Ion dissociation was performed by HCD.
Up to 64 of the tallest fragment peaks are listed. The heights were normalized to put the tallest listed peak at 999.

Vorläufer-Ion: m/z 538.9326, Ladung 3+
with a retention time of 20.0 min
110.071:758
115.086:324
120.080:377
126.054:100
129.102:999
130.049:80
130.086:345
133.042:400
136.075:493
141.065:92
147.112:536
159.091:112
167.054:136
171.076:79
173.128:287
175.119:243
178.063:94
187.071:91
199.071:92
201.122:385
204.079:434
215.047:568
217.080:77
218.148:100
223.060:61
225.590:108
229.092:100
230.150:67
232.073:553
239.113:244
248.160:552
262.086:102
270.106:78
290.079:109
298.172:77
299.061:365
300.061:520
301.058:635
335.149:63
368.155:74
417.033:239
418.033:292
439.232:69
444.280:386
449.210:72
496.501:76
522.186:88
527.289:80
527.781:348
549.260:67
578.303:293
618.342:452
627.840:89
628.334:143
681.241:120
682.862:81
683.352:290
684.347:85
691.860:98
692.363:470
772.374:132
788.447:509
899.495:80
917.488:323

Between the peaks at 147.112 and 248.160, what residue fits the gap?
Taking the difference yields 101.048, in agreement with threonine (T), residue mass 101.048.

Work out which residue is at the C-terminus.
Lysine, i.e. K.

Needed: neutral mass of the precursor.
It comes to 1613.776 Da, via (m/z − 1.00728) × 3.

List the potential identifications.
AC[+57.0215]EVTHQ[+0.9840]GLSSPVTK
Est. probability: 0.99

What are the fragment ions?
| m/z | ion |
|---|---|
| 147.112 | y1 |
| 248.160 | y2 |
| 444.280 | y4 |
| 618.342 | y6 |
| 788.447 | y8 |
| 917.488 | y9 |
| 527.781 | y10 2+ |
| 578.303 | y11 2+ |
| 627.840 | y12 2+ |
| 692.363 | y13 2+ |
| 772.374 | y14 2+ |
| 232.073 | b2 |
| 129.102 | y1-H2O |
| 130.086 | y1-NH3 |
| 230.150 | y2-H2O |
| 899.495 | y9-H2O |
| 683.352 | y13-H2O 2+ |
| 204.079 | a2 |
| 173.128 | int VT-CO |
| 187.071 | int Q[+0.9840]G |
| 201.122 | int VT |
| 239.113 | int TH |
| 262.086 | int C[+57.0215]E-CO |
| 290.079 | int C[+57.0215]E |
| 368.155 | int THQ[+0.9840] |
| 110.071 | imm(H) |
| 133.042 | imm(C(cam)) |

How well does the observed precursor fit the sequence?
The calculated m/z comes out at 538.9313, for an error of +2.5 ppm.